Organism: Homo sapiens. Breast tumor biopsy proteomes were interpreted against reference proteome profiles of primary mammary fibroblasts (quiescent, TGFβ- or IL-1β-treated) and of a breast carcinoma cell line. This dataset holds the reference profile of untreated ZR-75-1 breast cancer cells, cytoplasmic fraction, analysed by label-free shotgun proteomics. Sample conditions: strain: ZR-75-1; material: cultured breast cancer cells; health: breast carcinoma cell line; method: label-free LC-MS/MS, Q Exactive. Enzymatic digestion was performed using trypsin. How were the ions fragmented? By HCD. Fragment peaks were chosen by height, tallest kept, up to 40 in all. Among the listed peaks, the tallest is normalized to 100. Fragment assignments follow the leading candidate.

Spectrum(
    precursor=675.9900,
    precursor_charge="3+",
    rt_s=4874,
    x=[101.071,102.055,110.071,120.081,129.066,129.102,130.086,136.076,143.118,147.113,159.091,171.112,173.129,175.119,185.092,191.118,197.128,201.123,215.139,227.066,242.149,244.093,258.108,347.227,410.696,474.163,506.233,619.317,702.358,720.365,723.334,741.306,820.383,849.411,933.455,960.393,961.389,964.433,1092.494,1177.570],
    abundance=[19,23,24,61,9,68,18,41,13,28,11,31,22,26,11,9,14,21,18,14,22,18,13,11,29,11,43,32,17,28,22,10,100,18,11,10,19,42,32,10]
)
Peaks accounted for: y1 +K 147.11; y3 +SL 347.23; y6 +SC(cam)E 723.33; y7 +P 820.38; y7++ 410.70; b4 506.23; b5 +L 619.32; b6 +T 720.37; b7 +E 849.41; b8 +D 964.43; b9 +Q 1092.49; y1-H2O 129.10; y1-NH3 130.09; b6-H2O 702.36; int(SL-CO) 173.13; int(PS) 185.09; int(LT-H2O) 197.13; int(SL) 201.12; int(LT) 215.14; int(QL) 242.15; int(DQ) 244.09; int(PSC(cam)E) 474.16; immonium Q 101.07; immonium E 102.06; immonium Y 136.08
Putative peptide: RYADLTEDQLPSC(cam)ESLK as its M+1 isotope - very likely
Modifications: carbamidomethylation on C13 | Elemental formula: C85H137N23O32S | Monoisotopic mass: 2023.9521 Da | Bond coverage: 10 of 16 | Order not fixed by the main ion series: R1-D4, S12-E14, S15-L16